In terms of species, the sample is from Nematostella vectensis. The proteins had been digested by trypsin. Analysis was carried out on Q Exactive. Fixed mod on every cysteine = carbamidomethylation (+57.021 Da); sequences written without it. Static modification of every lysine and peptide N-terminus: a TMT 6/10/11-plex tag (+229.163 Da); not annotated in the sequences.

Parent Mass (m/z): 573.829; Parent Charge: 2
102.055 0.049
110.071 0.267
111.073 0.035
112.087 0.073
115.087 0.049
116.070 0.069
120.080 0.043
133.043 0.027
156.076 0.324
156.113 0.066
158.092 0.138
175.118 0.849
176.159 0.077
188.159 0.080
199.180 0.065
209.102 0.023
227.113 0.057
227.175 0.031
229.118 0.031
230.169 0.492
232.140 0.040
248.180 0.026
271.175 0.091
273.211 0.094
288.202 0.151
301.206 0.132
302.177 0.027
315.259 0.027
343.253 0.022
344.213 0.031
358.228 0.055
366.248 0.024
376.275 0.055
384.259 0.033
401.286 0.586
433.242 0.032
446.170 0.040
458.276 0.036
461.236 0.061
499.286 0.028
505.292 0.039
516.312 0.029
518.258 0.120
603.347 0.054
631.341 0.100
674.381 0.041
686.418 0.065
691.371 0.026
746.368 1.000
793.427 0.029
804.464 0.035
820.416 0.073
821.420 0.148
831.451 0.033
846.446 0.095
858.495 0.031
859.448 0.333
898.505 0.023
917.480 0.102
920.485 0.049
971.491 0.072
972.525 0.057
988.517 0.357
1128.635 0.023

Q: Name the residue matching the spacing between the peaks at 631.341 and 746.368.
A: Observed 115.027, residue mass 115.027, matched to aspartate (D).

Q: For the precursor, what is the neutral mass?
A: Result 1145.643 Da; calc: (m/z − 1.00728) × 2.

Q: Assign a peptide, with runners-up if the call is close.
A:
* ACGLDLIR [99%]

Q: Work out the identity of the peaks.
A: {"112.087": "immonium R-NH3", "133.043": "immonium C(cam)", "158.092": "y1-NH3", "175.118": "y1", "199.180": "internal LI-CO", "227.175": "internal LI", "229.118": "internal LD", "230.169": "tag ion", "271.175": "y2-NH3", "273.211": "a1", "288.202": "y2", "301.206": "b1", "384.259": "y3-NH3", "401.286": "y3", "433.242": "a2", "446.170": "internal CGLD", "461.236": "b2", "499.286": "y4-NH3", "516.312": "y4", "518.258": "b3", "603.347": "a4", "631.341": "b4", "686.418": "y6", "746.368": "b5", "831.451": "a6", "846.446": "y7", "859.448": "b6"}

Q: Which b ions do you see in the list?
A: b1, b2, b3, b4, b5 and b6.

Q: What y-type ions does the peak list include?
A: y1, y2, y3, y4, y6 and y7.